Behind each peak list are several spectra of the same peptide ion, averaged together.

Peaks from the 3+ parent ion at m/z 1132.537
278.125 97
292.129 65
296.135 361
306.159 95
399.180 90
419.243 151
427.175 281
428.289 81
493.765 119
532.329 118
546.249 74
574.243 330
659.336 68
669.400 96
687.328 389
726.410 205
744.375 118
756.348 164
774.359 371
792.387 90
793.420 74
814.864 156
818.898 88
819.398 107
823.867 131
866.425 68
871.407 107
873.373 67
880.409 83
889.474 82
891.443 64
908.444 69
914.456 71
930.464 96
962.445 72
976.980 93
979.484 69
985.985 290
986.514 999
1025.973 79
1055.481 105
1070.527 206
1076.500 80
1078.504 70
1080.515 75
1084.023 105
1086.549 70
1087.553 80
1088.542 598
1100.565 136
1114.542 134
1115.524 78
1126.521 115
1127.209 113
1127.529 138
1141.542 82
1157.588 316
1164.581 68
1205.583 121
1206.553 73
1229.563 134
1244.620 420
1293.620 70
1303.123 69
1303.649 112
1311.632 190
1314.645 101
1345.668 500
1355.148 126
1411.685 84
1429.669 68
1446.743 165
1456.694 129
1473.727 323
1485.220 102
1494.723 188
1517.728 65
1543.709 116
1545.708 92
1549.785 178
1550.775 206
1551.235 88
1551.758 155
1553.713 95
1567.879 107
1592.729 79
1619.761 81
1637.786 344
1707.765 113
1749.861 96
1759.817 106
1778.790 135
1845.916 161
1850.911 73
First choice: ASHMFLSPDKN(+0.98)GQMTIYQTSGNPYGHIIMR
Conf.: 0.99
Intensity explained: 60%
Bonds covered: 22 of 29
Taxon: Escherichia coli
Order taken from the database: A1-H3, D9-K10, G12-M14, G25-H26, M29-R30
Fragment assignments: 278.125 is b3-H2O, 292.129 is int(YQ), 296.135 is b3, 306.159 is y2, 399.180 is a4, 419.243 is y3, 427.175 is b4, 493.765 is y8^2, 532.329 is y4, 546.249 is a5, 574.243 is b5, 659.336 is a6, 687.328 is b6, 726.410 is y6, 756.348 is b7-H2O, 774.359 is b7, 814.864 is b15-H2O^2, 818.898 is y14^2, 819.398 is y14^2+i, 823.867 is b15^2, 866.425 is y15-H2O^2, 871.407 is b8, 880.409 is b16^2, 889.474 is y7, 986.514 is y8, 1025.973 is b18^2, 1076.500 is b19^2, 1084.023 is y19^2, 1086.549 is a10, 1087.553 is a10+i, 1100.565 is y9, 1114.542 is b10, 1126.521 is p-H2O^3, 1141.542 is y20^2, 1157.588 is y10, 1229.563 is b11, 1244.620 is y11, 1303.123 is y23-NH3^2, 1311.632 is y23^2, 1345.668 is y12, 1355.148 is y24^2, 1411.685 is y25^2, 1456.694 is y13-NH3, 1473.727 is y13, 1485.220 is y26^2, 1619.761 is y14-NH3, 1749.861 is y15, 1759.817 is b16, 1850.911 is y16

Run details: The biological material was derived from Escherichia coli. Ions fragmented via HCD.